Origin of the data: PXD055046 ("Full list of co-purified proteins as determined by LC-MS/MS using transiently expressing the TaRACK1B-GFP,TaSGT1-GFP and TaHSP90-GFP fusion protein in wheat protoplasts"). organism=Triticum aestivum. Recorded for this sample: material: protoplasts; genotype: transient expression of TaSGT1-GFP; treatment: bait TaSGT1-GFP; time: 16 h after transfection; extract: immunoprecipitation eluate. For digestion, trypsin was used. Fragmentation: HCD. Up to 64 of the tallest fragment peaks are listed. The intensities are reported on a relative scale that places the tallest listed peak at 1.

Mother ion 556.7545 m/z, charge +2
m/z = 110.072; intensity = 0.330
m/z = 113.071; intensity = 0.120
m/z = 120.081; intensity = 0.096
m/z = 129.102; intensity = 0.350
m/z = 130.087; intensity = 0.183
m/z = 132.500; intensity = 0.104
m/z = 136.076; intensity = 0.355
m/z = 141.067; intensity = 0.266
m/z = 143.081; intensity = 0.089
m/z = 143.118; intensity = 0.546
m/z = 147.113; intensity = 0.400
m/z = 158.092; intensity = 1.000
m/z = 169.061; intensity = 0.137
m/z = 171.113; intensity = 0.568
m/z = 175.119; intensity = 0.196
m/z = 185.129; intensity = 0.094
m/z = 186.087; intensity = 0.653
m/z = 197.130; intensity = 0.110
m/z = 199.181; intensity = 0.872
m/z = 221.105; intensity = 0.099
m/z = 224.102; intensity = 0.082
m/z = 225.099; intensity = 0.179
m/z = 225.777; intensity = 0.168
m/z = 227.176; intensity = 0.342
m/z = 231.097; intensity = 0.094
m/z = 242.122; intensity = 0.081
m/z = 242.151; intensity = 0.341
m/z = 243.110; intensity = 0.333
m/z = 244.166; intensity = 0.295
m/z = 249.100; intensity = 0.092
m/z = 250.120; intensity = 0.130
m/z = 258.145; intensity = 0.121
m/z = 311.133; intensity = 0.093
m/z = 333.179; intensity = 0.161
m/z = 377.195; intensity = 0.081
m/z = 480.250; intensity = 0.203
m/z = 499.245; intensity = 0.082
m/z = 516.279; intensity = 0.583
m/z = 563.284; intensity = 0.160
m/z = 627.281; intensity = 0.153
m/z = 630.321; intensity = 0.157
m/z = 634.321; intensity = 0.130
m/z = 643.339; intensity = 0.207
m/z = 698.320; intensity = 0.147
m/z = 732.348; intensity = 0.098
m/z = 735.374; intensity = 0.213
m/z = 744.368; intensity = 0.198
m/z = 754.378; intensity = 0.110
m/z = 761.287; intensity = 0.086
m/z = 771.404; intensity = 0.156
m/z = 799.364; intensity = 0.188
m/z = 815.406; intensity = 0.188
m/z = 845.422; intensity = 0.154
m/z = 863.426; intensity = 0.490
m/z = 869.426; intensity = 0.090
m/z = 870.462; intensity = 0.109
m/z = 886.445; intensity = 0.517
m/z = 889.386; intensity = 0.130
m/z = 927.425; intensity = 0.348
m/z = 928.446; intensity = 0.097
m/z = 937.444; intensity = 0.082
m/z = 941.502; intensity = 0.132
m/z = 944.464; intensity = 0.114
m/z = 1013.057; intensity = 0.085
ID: NAGATAM[Oxidation]FGEK
Assignment confidence: high, 99%
Mods: oxidation on M7
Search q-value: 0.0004
Residues the ladder does not order: N1-A2, G9-E10
Peaks accounted for: {"immonium F": 120.08, "y1-H2O": 129.10, "y1-NH3": 130.09, "y1": 147.11, "a2": 158.09, "b2-NH3": 169.06, "b2": 186.09, "b3-H2O": 225.10, "b3": 243.11, "y2-H2O": 258.15, "y3": 333.18, "y4": 480.25, "y5-CH4SO": 563.28, "y5": 627.28, "y6-CH4SO": 634.32, "y6": 698.32, "y7-CH4SO": 735.37, "y7": 799.36, "y9-CH4SO": 863.43, "y9": 927.43}